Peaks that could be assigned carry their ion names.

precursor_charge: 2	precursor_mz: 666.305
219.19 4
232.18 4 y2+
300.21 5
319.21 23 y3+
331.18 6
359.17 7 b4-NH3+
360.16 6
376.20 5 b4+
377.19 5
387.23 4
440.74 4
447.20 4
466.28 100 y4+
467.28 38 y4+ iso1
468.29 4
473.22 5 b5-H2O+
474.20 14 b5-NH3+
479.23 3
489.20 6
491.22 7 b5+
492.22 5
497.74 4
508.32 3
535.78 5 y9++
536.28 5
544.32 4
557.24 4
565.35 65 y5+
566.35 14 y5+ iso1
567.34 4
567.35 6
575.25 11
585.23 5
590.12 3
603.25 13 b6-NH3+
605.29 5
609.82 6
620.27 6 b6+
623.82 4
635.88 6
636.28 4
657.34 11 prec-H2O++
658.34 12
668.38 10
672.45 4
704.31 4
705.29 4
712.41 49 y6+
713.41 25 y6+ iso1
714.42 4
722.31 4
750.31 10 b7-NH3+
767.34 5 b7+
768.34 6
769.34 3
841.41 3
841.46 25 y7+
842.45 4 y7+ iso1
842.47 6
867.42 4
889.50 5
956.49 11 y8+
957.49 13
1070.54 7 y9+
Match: GGFNDEFVFSGR [almost certain, 99%]
Elemental formula: C60H82N16O19
Bond coverage: 8 of 11
Source protein: Aspartyl aminopeptidase 4 (APE4, P38821)
Position in protein: 260-271
Organism: Saccharomyces cerevisiae
Measured neutral mass: 1330.595 Da
Peptide ends: one end was not made by the enzyme
Order taken from the database: G1-F3, G11-R12

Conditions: The biological material was derived from Saccharomyces cerevisiae. Experimental condition: strain: BY4741; material: isolated vacuoles; genotype: wild type; time: stationary phase. Digestion: trypsin. Fragments were measured at unit resolution, so match them within 0.5 m/z.